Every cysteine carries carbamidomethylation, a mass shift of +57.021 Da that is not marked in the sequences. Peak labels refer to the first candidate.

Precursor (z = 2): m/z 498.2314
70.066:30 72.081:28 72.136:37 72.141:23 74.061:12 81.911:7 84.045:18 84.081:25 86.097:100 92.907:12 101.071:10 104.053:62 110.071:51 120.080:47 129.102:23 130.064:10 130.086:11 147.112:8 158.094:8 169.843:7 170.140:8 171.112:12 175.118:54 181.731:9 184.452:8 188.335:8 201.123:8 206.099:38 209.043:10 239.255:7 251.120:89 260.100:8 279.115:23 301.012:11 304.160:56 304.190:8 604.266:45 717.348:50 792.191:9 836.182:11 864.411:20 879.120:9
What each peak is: y1 (175.118), y2 (304.160), y5 (604.266), y6 (717.348), y7 (864.411), b2 (279.115), y1-NH3 (158.094), a2 (251.120), int(LG) (171.112), immonium E-H2O (84.045), immonium L/I (86.097), immonium Q (101.071), immonium M (104.053), immonium F (120.080)
Sequence: MFLGQDER - 99%
Theoretical neutral mass: 994.4542 Da
Bonds covered: 5 of 7
Taxon: Nitrospira moscoviensis
Order not shown by the fragments: G4-D6

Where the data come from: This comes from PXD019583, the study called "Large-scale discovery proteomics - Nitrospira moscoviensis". The sample is from Nitrospira moscoviensis. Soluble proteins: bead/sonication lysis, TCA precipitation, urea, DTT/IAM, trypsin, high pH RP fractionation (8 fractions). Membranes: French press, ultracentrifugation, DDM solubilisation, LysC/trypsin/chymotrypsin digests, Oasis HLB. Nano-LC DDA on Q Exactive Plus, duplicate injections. Conditions of this sample: run type: fraction series; strain: M-1; genome: NZ_CP011801.1; material: cells; medium: NOB mineral salts medium with nitrite; setting: membrane bioreactor, steady state; extract: soluble protein fraction, high pH reversed-phase fractionated; fraction: high pH fraction 8. The protease used was trypsin.